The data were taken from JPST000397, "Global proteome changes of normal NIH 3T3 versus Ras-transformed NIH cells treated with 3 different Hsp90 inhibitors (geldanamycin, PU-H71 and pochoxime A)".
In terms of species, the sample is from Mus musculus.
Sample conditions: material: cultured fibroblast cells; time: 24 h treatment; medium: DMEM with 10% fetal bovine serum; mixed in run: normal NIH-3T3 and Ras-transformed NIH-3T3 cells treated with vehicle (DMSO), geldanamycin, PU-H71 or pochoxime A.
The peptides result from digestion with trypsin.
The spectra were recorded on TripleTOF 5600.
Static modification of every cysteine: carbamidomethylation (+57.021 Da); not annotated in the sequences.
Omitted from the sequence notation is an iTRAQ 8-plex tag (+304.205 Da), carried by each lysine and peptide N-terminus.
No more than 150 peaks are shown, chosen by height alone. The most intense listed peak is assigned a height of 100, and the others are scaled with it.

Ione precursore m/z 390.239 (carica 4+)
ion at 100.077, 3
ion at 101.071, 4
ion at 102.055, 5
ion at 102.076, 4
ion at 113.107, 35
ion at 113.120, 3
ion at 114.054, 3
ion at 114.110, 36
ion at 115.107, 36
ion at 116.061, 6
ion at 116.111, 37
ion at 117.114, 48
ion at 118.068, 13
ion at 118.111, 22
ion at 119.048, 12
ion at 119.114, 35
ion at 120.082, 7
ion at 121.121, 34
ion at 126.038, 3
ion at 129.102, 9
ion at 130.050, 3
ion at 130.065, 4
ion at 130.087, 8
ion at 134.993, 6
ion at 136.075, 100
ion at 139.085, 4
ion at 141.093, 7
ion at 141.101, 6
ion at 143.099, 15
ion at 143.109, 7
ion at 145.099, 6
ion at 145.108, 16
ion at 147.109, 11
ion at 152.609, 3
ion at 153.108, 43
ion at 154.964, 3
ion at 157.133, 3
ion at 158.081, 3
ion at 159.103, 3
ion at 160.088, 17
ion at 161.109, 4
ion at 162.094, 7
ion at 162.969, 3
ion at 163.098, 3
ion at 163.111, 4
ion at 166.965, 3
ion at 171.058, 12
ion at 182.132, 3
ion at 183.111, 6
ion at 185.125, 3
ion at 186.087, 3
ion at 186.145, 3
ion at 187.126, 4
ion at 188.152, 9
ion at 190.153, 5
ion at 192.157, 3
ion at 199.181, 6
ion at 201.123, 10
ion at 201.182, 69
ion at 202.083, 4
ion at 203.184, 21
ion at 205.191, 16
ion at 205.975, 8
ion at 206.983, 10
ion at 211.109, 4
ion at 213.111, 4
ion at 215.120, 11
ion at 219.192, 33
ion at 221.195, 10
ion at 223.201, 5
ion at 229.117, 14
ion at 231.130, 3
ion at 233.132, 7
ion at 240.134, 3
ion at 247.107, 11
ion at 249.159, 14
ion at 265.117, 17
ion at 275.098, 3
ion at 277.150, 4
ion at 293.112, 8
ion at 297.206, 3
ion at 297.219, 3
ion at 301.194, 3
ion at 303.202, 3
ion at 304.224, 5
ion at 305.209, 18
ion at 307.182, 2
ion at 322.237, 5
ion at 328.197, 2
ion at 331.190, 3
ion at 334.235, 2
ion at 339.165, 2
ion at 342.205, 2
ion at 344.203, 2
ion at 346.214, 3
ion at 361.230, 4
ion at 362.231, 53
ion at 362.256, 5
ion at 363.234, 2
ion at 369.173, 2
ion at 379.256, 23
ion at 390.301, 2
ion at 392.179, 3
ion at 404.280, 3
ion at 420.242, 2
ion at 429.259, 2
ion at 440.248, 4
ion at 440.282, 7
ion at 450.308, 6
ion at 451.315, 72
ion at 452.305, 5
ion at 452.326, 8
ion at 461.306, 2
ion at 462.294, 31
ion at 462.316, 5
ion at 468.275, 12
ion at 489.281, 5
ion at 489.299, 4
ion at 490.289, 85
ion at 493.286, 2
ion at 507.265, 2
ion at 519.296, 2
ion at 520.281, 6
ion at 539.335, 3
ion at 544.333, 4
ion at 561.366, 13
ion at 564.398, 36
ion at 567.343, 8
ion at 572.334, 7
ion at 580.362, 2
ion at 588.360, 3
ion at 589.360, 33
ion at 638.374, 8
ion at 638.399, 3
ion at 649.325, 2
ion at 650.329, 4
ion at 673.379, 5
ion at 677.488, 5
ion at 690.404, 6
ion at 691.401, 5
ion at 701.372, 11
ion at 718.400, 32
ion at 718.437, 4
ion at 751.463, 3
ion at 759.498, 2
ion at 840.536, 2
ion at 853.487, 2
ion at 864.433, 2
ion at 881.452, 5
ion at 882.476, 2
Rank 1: GQVEYLLK (confidence 99%)
Monoisotopic mass: 1556.9388 Da
Intensity explained: 50%
Bond coverage: 7 of 7
Protein: Chromobox protein homolog 5 (Cbx5, Q61686)
Taxon: Mus musculus
Observed mass: 1556.927 Da
Residues whose order the peaks leave open: none
Explained peaks: y(1) 451.315; y(2) 564.398; y(3) 677.488; y(4) 840.536; b(1) 362.231; b(2) 490.289; b(3) 589.360; b(4) 718.400; b(5) 881.452; b(3)-NH3 572.334; b(4)-NH3 701.372; b(5)-NH3 864.433; a(1) 334.235; a(2) 462.294; a(3) 561.366; a(4) 690.404; int. VEY 392.179; immonium Q 101.071; immonium E 102.055; immonium Y 136.075; tag ion 305.209; reporter ion 113.107; reporter ion 113.120; reporter ion 114.110; reporter ion 115.107; reporter ion 116.111; reporter ion 117.114; reporter ion 118.111; reporter ion 119.114; reporter ion 121.121; b(1) iso1 363.234; a(4) iso1 691.401